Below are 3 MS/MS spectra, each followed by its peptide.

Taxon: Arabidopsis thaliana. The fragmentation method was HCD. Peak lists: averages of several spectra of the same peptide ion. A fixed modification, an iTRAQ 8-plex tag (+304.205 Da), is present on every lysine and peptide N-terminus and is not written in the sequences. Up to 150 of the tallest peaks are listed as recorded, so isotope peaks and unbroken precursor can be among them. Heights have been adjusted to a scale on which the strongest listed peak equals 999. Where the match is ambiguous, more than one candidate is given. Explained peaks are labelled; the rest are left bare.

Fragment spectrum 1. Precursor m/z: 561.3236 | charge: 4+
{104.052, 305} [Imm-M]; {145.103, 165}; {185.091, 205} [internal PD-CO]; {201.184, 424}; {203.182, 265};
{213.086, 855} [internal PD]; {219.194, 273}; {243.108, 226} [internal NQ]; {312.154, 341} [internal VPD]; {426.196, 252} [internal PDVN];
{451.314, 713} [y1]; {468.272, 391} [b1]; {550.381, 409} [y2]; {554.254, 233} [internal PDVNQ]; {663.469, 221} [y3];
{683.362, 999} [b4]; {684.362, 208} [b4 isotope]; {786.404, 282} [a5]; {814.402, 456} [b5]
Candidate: YTGGMVPDVNQIIVK
Conf.: probable

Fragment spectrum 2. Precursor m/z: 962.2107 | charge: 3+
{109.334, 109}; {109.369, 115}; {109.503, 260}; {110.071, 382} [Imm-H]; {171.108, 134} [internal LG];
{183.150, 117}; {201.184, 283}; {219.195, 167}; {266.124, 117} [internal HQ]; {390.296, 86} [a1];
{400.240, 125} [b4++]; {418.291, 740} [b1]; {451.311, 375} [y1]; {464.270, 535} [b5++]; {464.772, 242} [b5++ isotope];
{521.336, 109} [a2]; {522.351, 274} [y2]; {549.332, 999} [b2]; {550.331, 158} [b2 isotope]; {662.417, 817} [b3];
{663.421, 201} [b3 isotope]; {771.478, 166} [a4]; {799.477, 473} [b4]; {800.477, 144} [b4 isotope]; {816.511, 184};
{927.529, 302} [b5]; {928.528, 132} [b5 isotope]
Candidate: IMIHQPLGGASGQAIDVEIQAK
Conf.: probable

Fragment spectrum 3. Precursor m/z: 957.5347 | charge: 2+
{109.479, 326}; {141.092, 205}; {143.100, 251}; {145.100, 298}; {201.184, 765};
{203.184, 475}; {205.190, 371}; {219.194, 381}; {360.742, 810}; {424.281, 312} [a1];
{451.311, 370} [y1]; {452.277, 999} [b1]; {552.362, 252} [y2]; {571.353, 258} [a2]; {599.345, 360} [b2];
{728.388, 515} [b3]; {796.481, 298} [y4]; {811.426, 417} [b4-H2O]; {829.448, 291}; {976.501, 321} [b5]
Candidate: FFETFAAPFTK
Conf.: secure